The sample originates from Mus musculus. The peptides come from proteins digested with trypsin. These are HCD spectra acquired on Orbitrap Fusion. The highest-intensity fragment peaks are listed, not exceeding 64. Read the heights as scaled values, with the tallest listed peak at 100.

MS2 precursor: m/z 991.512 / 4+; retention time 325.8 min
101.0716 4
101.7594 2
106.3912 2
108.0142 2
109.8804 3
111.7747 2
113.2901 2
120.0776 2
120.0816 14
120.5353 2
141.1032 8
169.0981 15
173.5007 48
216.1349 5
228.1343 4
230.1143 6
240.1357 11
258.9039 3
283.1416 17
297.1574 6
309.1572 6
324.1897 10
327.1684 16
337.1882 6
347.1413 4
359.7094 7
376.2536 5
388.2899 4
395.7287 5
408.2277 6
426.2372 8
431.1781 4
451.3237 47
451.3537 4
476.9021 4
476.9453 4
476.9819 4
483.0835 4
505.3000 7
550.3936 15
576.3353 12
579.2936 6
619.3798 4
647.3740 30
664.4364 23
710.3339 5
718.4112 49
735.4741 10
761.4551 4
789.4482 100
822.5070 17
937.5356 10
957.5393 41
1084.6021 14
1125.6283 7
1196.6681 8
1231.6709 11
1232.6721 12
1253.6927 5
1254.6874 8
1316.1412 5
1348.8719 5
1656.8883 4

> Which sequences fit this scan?
(tmtpro)-AEAAAAPAPAAGPGQMSFTFASPTQVFFDSANVK(tmtpro)
Estimated probability: 99%

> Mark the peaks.
  789.4482 b6
  718.4112 b5
  451.3237 y1
  957.5393 b8
  647.3740 b4
  664.4364 y3
  822.5070 y5
  283.1416 int(PGQ)
  327.1684 int(PTQ)
  550.3936 y2
  169.0981 int(AP)
  1084.6021 y7
  120.0816 imm(F)
  576.3353 b3
  1232.6721 y8 M+1
  1231.6709 y8
  240.1357 int(AAP)
  937.5356 y6
  735.4741 y4
  1196.6681 b11
  141.1032 int(AP-CO)
  426.2372 int(PTQV)
  1254.6874 b12 M+1
  1125.6283 b10
  505.3000 b2
  408.2277 int(PAPAA)
  297.1574 int(PAAG)
  337.1882 int(APAP)
  309.1572 int(PTQ-H2O)
  230.1143 int(TQ)
  376.2536 b1
  1253.6927 b12
  619.3798 a4
  761.4551 a6
  228.1343 int(QV)
  101.0716 imm(Q)
  347.1413 int(QMS)